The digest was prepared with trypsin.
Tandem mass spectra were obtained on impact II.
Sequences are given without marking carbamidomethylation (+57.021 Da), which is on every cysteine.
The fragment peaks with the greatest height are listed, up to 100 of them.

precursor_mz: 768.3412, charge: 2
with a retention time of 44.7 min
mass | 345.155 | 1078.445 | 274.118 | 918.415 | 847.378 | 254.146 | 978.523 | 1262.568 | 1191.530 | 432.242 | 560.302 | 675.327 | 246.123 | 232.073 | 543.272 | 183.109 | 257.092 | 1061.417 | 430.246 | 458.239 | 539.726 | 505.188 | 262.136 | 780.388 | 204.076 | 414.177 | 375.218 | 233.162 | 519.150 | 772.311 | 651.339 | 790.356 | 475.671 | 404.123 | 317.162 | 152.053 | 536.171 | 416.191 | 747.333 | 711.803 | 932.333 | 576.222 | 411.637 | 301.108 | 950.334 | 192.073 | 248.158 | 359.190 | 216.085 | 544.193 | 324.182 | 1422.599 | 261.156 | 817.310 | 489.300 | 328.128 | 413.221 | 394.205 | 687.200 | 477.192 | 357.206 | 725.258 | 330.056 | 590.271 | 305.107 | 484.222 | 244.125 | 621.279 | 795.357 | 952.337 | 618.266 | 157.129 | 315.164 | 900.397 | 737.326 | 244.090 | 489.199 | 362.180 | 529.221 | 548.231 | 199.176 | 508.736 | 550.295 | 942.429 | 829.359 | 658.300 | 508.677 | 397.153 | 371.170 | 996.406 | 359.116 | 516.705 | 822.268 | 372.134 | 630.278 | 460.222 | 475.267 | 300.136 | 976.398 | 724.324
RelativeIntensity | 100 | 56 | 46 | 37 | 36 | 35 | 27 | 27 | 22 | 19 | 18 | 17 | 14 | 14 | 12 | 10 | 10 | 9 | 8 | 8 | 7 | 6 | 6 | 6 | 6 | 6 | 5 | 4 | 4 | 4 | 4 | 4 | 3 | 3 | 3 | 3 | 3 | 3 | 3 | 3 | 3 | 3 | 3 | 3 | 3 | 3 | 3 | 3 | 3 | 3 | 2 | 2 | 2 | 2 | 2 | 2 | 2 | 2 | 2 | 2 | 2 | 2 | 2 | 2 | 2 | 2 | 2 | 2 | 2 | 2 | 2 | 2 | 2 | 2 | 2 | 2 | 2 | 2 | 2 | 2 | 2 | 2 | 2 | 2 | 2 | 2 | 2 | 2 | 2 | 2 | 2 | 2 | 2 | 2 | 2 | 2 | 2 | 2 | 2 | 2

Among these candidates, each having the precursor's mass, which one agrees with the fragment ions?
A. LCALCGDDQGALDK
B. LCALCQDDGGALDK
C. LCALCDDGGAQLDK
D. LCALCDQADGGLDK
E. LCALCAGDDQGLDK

Answer: E
The b and y ion matches total 13 for A, 17 for B, 13 for C, 15 for D and 19 for E.

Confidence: 99%
Peak assignments:
| m/z | ion |
|---|---|
| 345.155 | b_3 |
| 1078.445 | y_10 |
| 274.118 | b_2 |
| 918.415 | y_9 |
| 847.378 | y_8 |
| 1262.568 | y_12 |
| 1191.530 | y_11 |
| 432.242 | y_4 |
| 560.302 | y_5 |
| 675.327 | y_6 |
| 246.123 | a_2 |
| 232.073 | internal CA |
| 543.272 | y_5-NH3 |
| 1061.417 | y_10-NH3 |
| 430.246 | a_4 |
| 458.239 | b_4 |
| 539.726 | y_10++ |
| 505.188 | internal CALC |
| 262.136 | y_2 |
| 375.218 | y_3 |
| 790.356 | y_7 |
| 404.123 | internal CAGD |
| 317.162 | a_3 |
| 711.803 | y_13++ |
| 1422.599 | y_13 |
| 244.125 | y_2-H2O |
| 618.266 | b_5 |
| 900.397 | y_9-H2O |
| 829.359 | y_8-H2O |
| 658.300 | y_6-NH3 |
| 359.116 | internal DDQ |
| 976.398 | b_9 |